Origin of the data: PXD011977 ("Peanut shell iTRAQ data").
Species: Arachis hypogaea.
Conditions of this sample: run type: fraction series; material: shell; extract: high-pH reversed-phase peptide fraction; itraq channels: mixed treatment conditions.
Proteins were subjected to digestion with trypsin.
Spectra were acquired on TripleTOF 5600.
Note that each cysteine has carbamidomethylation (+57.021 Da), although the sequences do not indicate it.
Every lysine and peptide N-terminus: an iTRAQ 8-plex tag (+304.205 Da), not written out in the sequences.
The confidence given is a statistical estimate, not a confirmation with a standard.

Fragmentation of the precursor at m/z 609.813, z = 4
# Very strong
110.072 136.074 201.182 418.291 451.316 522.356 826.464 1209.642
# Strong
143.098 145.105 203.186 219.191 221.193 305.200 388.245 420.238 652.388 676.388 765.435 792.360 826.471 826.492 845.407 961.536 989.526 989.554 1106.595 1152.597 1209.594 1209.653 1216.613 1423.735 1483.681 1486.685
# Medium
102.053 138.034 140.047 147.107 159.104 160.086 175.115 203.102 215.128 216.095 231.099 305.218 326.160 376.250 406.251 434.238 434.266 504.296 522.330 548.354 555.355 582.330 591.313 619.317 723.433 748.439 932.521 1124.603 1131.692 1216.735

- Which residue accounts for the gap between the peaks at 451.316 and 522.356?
  The peaks are 71.040 apart, matching alanine (A) with residue mass 71.037.

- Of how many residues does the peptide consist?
  16 residues in total.

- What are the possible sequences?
  1. IHGVDYYGMTETNEAK (very high)

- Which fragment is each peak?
  451.316 = y1, 522.356 = y2, 765.435 = y4, 418.291 = b1, 555.355 = b2, 826.471 = b5, 989.526 = b6, 1152.597 = b7, 1209.642 = b8, 1209.594 = y8-H2O, 961.536 = a6, 1124.603 = a7, 102.053 = imm E, 110.072 = imm H, 136.074 = imm Y

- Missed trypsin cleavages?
  Missed sites: 0.

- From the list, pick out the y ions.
  y1, y2 and y4.

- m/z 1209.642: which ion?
  Ion: b8. m/z: 1209.642. Corresponds to the first 8 residues (IHGVDYYG), charge 1+.